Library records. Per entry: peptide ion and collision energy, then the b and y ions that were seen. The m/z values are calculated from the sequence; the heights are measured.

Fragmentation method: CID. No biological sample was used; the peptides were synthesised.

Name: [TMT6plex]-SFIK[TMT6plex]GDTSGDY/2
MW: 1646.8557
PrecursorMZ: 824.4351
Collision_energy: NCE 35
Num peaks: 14
317.202 2 b1
464.271 3 b2
496.321 2 b5 2+
553.834 66 b6 2+
577.355 3 b3
604.358 4 b7 2+
647.874 4 b8 2+
676.385 4 b9 2+
733.898 100 b10 2+
934.613 2 b4
1071.516 4 y8
1106.661 2 b6
1184.600 2 y9
1331.668 2 y10

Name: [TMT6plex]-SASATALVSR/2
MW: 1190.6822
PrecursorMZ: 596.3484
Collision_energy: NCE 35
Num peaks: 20
175.119 12 y1
262.151 7 y2
317.202 27 b1
323.698 3 y6 2+
361.219 7 y3
388.239 20 b2
402.732 1 y8 2+
474.303 10 y4
475.271 23 b3
545.341 20 y5
546.308 29 b4
646.388 25 y6
647.356 25 b5
717.425 29 y7
718.393 86 b6
804.457 47 y8
831.477 100 b7
875.495 53 y9
930.546 64 b8
1017.578 40 b9

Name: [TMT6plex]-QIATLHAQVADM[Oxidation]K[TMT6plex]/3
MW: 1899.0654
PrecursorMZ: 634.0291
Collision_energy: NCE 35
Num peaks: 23
358.229 2 b1
376.276 8 y1
447.274 33 b6 2+
468.755 2 y6 2+
471.313 2 b2
482.793 29 b7 2+
504.273 2 y7 2+
523.311 23 y2
542.350 4 b3
546.822 81 b8 2+
572.803 10 y8 2+
596.356 100 b9 2+
643.398 8 b4
689.388 42 b11 2+
709.375 46 y4
756.482 31 b5
762.906 8 b12 2+
771.929 2 y12 2+
808.444 21 y5
893.541 10 b6
936.502 10 y6
964.578 4 b7
1007.539 10 y7

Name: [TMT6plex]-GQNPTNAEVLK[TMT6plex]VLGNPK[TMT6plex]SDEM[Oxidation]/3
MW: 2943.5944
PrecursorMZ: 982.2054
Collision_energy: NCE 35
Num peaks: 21
529.293 25 b3
805.967 100 b11 2+
841.437 33 b6
846.474 25 y11 2+
854.413 8 y5
855.501 92 b12 2+
903.016 8 y12 2+
912.474 67 b7
940.554 42 b14 2+
951.465 83 y6
952.550 25 y13 2+
997.575 67 b15 2+
1041.516 25 b8
1065.508 8 y7
1122.530 25 y8
1140.585 8 b9
1208.661 17 y18 2+
1235.614 17 y9
1253.669 17 b10
1265.683 8 y19 2+
1325.760 8 b19 2+

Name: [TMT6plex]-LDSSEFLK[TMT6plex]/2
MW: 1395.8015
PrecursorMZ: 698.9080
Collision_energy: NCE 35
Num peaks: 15
343.254 17 b1
376.276 32 y1
458.281 100 b2
489.360 16 y2
527.785 5 y7 2+
545.313 11 b3
632.345 10 b4
636.428 38 y3
761.388 33 b5
765.471 9 y4
852.503 16 y5
908.456 22 b6
939.535 95 y6
1021.540 26 b7
1054.562 34 y7

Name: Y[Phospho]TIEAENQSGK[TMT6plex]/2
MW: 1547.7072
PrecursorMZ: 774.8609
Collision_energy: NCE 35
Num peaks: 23
345.085 17 b2
376.276 29 y1
433.297 48 y2
446.240 3 y6 2+
458.169 11 b3
481.759 4 y7 2+
520.329 94 y3
546.280 19 y8 2+
587.211 38 b4
602.822 41 y9 2+
648.388 37 y4
653.346 5 y10 2+
658.248 24 b5
762.431 67 y5
787.291 12 b6
891.473 65 y6
901.334 14 b7
962.510 100 y7
1029.392 37 b8
1091.553 45 y8
1116.425 13 b9
1173.446 5 b10
1204.637 6 y9